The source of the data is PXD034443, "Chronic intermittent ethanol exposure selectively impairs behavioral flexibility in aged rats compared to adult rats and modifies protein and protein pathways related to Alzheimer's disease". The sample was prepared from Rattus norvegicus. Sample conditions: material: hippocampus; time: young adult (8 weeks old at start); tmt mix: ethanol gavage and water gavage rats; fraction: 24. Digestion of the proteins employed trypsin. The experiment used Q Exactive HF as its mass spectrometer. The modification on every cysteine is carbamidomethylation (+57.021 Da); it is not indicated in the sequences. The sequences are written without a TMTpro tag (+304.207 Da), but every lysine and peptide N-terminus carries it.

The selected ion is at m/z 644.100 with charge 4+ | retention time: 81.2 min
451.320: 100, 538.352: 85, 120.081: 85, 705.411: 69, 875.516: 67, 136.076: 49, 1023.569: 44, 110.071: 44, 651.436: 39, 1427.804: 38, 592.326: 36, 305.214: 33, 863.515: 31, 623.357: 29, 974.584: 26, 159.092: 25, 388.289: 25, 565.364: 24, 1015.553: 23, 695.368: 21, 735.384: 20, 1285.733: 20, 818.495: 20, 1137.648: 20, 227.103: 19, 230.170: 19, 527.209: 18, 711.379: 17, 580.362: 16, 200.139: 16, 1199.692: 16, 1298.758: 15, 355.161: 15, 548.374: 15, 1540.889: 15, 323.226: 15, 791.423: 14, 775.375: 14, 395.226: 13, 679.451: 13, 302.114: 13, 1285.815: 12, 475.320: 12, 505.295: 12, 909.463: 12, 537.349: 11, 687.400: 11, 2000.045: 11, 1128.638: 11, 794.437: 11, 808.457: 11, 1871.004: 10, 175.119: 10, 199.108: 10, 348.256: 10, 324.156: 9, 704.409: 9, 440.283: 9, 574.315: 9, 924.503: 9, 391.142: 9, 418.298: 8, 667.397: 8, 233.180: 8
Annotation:
* 451.320 = y1 +K
* 538.352 = y2 +S
* 651.436 = y3 +I
* 505.295 = b2 +AE
* 592.326 = b3 +S
* 705.411 = b4 +L
* 818.495 = b5 +I
* 875.516 = b6 +G
* 974.584 = b7 +V
* 1137.648 = b8 +Y
* 574.315 = b3-H2O
* 687.400 = b4-H2O
* 348.256 = a1
* 355.161 = internal-PEQ
* 527.209 = internal-PEQGD
* 136.076 = imm(Y)
* 305.214 = whole tag
Peptide candidates:
1. AESLIGVYPEQGDCVISK: almost certain
Calculated mass: 2572.3704 Da | Explained intensity: 42% | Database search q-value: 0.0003 | Protein: Structural maintenance of chromosomes protein 1A (Smc1a, Q9Z1M9) | Protein positions: 1197-1214 | Precursor neutral mass: 2572.371 Da | Order taken from the database: A1-E2, P9-V15